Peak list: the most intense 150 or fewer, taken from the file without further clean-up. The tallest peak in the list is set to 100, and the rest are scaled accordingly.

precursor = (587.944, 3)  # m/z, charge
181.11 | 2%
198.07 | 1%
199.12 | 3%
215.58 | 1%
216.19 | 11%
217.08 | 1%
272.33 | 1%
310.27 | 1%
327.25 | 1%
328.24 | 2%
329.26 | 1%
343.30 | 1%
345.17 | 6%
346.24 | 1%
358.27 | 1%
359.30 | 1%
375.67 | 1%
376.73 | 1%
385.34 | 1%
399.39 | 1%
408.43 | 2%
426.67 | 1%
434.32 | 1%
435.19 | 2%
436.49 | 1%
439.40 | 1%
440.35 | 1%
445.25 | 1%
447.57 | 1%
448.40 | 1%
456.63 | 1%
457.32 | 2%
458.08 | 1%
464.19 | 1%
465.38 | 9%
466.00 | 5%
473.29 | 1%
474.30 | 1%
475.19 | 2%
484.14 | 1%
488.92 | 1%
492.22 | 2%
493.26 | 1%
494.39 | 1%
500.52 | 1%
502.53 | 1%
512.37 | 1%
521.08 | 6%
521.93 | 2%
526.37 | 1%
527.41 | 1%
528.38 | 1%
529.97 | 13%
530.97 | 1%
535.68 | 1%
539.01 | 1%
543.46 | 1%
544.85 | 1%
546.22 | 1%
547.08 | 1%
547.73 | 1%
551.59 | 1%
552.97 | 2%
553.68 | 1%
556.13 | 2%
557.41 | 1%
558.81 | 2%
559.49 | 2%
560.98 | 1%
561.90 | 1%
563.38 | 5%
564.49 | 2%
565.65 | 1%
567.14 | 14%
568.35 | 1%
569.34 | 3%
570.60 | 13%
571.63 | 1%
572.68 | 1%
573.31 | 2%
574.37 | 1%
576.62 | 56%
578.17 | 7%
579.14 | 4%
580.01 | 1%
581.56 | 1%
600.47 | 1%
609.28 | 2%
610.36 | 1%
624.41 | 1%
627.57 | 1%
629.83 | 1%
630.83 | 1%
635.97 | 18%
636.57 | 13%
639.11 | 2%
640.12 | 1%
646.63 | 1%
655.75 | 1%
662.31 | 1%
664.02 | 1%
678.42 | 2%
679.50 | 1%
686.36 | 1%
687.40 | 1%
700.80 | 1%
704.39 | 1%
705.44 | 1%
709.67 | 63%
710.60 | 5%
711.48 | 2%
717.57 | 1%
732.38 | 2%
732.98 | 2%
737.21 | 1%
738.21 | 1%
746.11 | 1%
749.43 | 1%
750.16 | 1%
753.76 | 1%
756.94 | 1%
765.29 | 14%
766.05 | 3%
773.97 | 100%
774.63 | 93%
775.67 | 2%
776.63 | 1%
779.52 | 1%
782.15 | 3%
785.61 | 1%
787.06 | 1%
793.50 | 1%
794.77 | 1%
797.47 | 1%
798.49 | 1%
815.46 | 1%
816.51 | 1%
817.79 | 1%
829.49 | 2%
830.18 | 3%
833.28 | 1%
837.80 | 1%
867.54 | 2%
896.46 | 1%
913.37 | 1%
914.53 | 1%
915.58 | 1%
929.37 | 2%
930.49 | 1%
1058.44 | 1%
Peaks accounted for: b2-NH3 at 199.12 | b2 at 216.19 | b3-NH3 at 328.24 | b3 at 345.17 | y7^2 or b8-H2O^2 at 465.38 | b4 at 492.22 | b4+i at 493.26 | y8^2 at 529.97 | y4 at 563.38 | y4+i at 564.49 | y10^2 at 635.97 | y5 at 678.42 | y5+i at 679.50 | y11^2 at 709.67 | y12-H2O^2 or y12-NH3^2 at 765.29 | y12^2 at 773.97
Sequences that fit: {"SQEFVIENHDQYPR": 0.99}
Modified residues: none
Formula: C77H112N22O26
Theoretical neutral mass: 1760.8118 Da
Explained intensity: 43%
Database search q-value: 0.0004
Observed mass: 1760.810 Da
Order taken from the database: S1-Q2, V5-I6, E7-H9, Q11-R14

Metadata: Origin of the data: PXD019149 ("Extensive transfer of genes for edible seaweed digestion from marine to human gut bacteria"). The sample was obtained from Bacteroides thetaiotaomicron. Sample details: strain: 3731. Enzymatic digestion was performed using trypsin. Precursors were fragmented using CID; instrument: LTQ Orbitrap Classic. Fragment tolerance: 0.5 m/z.